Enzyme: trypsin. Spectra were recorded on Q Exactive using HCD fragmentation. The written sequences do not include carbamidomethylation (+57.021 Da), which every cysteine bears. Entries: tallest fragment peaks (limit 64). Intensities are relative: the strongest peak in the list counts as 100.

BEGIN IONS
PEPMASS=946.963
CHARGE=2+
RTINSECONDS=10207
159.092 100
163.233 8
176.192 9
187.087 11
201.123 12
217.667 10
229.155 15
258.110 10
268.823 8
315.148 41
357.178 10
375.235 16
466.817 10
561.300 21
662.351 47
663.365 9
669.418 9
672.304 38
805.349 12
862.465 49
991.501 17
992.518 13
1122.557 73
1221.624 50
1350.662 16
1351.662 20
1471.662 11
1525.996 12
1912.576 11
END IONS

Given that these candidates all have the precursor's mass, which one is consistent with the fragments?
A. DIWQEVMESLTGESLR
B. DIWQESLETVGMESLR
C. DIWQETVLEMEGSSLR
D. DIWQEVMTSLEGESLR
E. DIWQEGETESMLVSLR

Best fit: A

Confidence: 99%
Peak annotations:
375.235 y3
561.300 y5
662.351 y6
862.465 y8
991.501 y9
1122.557 y10
1221.624 y11
1350.662 y12
672.304 b5
201.123 a2
258.110 internal QE
315.148 internal WQ
357.178 internal QEV
159.092 Imm-W
1351.662 y12 iso1